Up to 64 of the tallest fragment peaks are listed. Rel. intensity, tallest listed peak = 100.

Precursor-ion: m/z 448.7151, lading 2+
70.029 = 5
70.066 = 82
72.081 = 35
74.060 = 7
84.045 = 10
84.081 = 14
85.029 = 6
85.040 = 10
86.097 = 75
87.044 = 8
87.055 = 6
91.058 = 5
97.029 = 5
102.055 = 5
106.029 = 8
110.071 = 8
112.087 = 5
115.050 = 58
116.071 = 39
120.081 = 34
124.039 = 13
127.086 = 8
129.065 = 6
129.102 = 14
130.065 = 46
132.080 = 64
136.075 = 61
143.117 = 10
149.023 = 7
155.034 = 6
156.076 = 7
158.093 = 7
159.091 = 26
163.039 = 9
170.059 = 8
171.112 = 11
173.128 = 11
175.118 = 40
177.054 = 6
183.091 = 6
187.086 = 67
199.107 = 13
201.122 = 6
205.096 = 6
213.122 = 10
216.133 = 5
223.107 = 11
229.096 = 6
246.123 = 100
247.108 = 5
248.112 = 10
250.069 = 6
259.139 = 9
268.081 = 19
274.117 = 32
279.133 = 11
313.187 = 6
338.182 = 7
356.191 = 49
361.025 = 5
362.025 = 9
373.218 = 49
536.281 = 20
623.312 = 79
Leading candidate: SWSYPTR
Chance of being right: 95%
Alternatives: none in contention
Calculated mass: 895.4188 Da | Intensity explained: 44% | Bonds covered: 4 of 6 | Order not fixed by the main ion series: S1-W2, P5-T6
Peaks accounted for: 175.118: y1 | 373.218: y3 | 536.281: y4 | 623.312: y5 | 274.117: b2 | 158.093: y1-17 | 259.139: y2-17 | 356.191: y3-17 | 246.123: a2 | 171.112: internal-PT-28 | 199.107: internal-PT | 70.066: imm. P | 74.060: imm. T | 112.087: imm. R-17 | 136.075: imm. Y | 159.091: imm. W

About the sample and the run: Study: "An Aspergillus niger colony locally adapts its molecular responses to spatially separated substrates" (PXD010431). This one is from Aspergillus niger. The digest was prepared with trypsin. Measurements were performed with Q Exactive as the instrument.